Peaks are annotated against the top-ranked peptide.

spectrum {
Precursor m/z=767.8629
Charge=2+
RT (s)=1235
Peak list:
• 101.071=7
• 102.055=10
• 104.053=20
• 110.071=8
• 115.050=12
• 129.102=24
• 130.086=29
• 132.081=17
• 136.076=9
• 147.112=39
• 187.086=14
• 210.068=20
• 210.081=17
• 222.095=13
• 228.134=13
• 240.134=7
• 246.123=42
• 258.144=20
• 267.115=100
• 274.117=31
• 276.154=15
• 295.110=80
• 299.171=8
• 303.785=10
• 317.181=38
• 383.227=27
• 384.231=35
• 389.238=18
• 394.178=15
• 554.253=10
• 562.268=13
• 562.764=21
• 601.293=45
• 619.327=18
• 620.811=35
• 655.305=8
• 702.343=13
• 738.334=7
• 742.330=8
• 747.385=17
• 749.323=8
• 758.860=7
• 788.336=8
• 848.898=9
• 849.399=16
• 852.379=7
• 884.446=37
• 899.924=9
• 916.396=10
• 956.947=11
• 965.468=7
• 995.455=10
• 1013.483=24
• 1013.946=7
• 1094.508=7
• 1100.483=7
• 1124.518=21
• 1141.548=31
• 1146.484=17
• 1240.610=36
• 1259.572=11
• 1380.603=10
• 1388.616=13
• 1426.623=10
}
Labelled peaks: 147.112 y1, 276.154 y2, 389.238 y3, 619.327 y5, 747.385 y6, 884.446 y7, 1013.483 y8, 1141.548 y9, 1240.610 y10, 620.811 y10(2+), 702.343 y11(2+), 295.110 b2, 394.178 b3, 788.336 b6, 916.396 b7, 1146.484 b9, 1259.572 b10, 1388.616 b11, 129.102 y1-H2O, 130.086 y1-NH3, 258.144 y2-H2O, 1124.518 y9-NH3, 562.268 y9-H2O(2+), 562.764 y9-NH3(2+), 267.115 a2, 758.860 precursor-H2O(2+), 228.134 int. VQ, 101.071 imm(Q), 102.055 imm(E), 104.053 imm(M), 110.071 imm(H), 136.076 imm(Y)
Hits:
1) MYVQEHQTELEK (0.99)
Modified residues: none
Intensity explained: 60%
Protein: Endothelin-converting enzyme 1-like (LOC116308221, A0A6P8J499)
Neutral mass: 1533.711 Da
Residues the ladder does not order: T8-E9

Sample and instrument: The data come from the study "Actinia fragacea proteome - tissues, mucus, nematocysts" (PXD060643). Taxon: Actinia fragacea. The sample: extract: SDT buffer protein extract, trypsin digest. Digestion enzyme: trypsin. Setup: Q Exactive HF, HCD.